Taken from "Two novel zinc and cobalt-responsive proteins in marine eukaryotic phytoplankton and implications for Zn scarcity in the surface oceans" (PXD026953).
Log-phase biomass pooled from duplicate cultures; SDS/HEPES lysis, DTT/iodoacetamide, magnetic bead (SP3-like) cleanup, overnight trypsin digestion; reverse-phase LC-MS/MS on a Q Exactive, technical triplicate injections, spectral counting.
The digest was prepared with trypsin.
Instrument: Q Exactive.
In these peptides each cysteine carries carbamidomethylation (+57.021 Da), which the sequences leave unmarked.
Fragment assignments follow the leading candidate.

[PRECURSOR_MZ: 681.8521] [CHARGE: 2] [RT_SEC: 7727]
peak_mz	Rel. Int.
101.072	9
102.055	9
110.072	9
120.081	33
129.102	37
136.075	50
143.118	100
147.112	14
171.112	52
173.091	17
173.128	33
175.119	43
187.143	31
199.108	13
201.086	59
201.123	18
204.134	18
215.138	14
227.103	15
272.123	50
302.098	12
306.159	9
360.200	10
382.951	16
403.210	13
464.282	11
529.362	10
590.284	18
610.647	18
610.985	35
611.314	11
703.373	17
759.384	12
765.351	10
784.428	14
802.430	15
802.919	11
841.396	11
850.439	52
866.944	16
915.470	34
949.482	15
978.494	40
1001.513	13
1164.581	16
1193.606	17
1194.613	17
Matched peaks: [(175.119, "y1"), (360.200, "y3"), (590.284, "y5"), (703.373, "y6"), (850.439, "y7"), (978.494, "y8"), (201.086, "b2"), (272.123, "b3"), (173.091, "a2"), (101.072, "imm(Q)"), (102.055, "imm(E)"), (120.081, "imm(F)")]
Putative peptide: AEALQFLTEGQR
Chance of being right: 0.99
Not ruled out: none in contention
Monoisotopic mass: 1361.6939 Da; Matched intensity: 33%; From protein: Uncharacterized protein (THAPSDRAFT_23205, B8C429); Measured neutral mass: 1361.690 Da; Residues the ladder does not order: A1-E2, T8-E9, G10-Q11